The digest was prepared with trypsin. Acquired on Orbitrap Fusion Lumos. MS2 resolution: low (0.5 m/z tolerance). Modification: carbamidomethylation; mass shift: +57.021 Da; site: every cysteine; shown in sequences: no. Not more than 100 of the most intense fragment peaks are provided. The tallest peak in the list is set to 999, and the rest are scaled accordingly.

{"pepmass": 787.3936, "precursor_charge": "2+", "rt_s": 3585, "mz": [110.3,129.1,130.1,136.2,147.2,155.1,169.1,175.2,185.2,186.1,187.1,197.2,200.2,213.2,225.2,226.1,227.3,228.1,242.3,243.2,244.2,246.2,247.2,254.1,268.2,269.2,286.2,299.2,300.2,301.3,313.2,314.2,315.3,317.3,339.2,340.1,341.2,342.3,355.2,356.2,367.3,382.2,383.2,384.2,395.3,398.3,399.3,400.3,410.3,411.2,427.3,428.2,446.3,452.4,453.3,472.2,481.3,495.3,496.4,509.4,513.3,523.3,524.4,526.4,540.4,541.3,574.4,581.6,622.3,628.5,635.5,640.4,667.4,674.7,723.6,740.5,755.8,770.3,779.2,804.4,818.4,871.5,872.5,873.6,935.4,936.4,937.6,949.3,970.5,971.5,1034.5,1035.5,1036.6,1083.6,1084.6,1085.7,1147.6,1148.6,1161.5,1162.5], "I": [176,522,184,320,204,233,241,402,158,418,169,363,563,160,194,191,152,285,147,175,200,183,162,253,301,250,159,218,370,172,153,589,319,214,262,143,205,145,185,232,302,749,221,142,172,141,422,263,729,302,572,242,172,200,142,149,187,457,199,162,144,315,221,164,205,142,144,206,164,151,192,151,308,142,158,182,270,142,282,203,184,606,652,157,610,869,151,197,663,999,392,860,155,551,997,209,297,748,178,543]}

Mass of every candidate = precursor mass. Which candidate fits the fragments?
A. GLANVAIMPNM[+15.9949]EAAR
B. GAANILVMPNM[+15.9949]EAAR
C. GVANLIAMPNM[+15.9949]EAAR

Best fit: B

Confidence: 90%
Could also be: GAANILVM[+15.9949]PNMEAAR, 10%
Peak labels for the first candidate: b2 (129.1) | y1 (175.2) | b3 (200.2) | y2 (246.2) | a4 (286.2) | y3-H2O (299.2) | b4 (314.2) | y3 (317.3) | a5 (399.3) | b5-NH3 (410.3) | b5 (427.3) | y4 (446.3) | b6-NH3 (523.3) | b6 (540.4) | y10^2+ (574.4) | y13^2+ (723.6) | y7 (804.4) | y8 (935.4) | y9 (1034.5) | y10 (1147.6)